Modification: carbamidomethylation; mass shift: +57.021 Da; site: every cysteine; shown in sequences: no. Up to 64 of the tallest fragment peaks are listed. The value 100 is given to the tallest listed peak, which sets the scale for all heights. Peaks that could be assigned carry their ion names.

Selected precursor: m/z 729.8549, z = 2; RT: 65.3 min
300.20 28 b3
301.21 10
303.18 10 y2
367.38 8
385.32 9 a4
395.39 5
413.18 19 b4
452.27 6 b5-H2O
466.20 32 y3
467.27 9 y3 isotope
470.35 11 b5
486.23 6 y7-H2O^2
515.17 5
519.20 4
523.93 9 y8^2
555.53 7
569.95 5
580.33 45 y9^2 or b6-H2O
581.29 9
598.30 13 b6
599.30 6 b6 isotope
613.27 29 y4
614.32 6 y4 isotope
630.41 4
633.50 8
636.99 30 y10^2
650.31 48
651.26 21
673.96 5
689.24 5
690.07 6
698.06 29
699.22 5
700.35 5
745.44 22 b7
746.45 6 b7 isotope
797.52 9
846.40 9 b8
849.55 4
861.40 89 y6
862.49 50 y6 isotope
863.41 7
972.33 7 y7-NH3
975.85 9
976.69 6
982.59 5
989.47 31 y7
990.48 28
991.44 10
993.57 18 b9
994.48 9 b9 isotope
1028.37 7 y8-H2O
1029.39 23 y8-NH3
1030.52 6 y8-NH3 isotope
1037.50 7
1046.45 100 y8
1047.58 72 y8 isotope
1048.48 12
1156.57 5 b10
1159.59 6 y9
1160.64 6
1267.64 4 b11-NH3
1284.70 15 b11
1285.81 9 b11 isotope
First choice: ADLLGQFTM[+15.9949]YQR (prob. 99%)
Precursor mass error: -1.4 ppm; Explained intensity: 72%; Backbone bonds with an ion: 10 of 11; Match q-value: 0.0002; Protein match: Radial spoke head 6 homolog A (RSPH6A, A0A287AGL6); Location: 149-160; Species: Sus scrofa; Precursor neutral mass: 1457.695 Da; Order taken from the database: A1-D2

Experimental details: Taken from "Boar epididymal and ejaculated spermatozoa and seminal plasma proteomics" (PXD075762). The sample originates from Sus scrofa domesticus. The sample: strain: Pietrain; material: ejaculated spermatozoa; health: mature fertile; fraction: gel band 3; extract: SDS extraction, SDS-PAGE in-gel tryptic digest. Digestion was done with trypsin. For these measurements the instrument was LTQ Orbitrap Velos and fragmentation was done by CID. Fragment masses are of low resolution, good to about 0.5 m/z.